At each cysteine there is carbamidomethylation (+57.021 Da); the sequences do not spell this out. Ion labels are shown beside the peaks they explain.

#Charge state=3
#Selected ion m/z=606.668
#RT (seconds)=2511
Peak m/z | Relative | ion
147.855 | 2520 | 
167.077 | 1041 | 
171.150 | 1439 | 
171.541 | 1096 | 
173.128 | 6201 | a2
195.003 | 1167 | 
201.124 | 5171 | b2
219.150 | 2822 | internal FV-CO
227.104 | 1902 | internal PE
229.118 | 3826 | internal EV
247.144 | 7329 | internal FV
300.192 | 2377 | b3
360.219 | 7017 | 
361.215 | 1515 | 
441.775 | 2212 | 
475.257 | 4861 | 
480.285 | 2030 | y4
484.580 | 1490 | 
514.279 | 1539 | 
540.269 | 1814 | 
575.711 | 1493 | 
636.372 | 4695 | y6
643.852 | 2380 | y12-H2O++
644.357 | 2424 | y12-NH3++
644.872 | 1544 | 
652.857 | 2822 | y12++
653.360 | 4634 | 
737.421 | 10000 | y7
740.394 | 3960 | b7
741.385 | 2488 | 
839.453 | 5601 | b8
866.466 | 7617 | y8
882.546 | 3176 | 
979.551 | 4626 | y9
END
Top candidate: SLVVDPEVLETGVSFVK (prob. 99%)
Modifications: none | Chemical formula: C83H136N18O27 | Monoisotopic mass: 1816.9822 Da | Intensity explained: 65% | Cleavages seen: 9 of 16 | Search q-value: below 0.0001 | Source protein: 3-hydroxybutyryl-CoA dehydrogenase (fadB22, A0A0D8FUY7) | Position in protein: 171-187 | Organism: Ferrimicrobium acidiphilum

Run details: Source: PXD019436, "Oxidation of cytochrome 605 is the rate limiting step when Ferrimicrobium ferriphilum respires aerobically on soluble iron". Sample organism: Ferrimicrobium acidiphilum DSM 19497. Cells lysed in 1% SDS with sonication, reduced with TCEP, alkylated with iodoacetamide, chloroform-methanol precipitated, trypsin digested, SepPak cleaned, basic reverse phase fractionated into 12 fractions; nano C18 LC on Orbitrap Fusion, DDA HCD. Experimental condition: strain: DSM 19497; material: cells. Cleavage enzyme: trypsin. MS2 spectra: HCD, acquired on Orbitrap Fusion.